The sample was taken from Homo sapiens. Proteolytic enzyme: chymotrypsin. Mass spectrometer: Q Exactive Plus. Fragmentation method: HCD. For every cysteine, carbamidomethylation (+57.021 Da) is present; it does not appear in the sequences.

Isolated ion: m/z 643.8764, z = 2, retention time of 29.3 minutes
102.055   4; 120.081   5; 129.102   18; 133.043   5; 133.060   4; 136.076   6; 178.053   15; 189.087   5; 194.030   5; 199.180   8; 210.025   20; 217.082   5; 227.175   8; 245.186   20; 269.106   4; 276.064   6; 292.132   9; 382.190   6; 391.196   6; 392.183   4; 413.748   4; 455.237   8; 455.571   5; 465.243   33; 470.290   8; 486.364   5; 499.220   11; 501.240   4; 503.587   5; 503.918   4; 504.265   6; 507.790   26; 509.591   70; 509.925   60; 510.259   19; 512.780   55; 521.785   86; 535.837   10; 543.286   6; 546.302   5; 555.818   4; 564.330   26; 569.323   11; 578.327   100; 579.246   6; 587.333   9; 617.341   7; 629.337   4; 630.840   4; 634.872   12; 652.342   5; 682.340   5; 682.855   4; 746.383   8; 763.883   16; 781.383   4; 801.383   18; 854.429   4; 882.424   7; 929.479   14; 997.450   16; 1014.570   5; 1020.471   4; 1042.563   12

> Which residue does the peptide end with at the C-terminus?
Leucine or isoleucine, symbol L/I.

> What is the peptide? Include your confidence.
1. SEQRKGDKILL	99%

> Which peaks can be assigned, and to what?
102.06 (Imm-E); 189.09 (a(2)); 217.08 (b(2)); 227.18 (y(2)-H2O); 245.19 (y(2)); 465.24 (b(8) 2+); 486.36 (y(4)); 501.24 (b(4)); 512.78 (b(9)-H2O 2+); 521.79 (b(9) 2+); 535.84 (y(9) 2+); 569.32 (b(10)-H2O 2+); 578.33 (b(10) 2+); 629.34 (b(5)); 634.87 (precursor-H2O 2+); 801.38 (b(7)); 929.48 (b(8)); 1014.57 (a(9)); 1042.56 (b(9))

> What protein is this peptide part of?
Carbonyl reductase [NADPH] 1 (CBR1, P16152), residues 213 to 223.

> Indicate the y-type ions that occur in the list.
y2, y4 and y9.

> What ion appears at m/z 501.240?
At m/z 501.240 the ion is b(4), which denotes the first 4 residues (SEQR), charge 1+.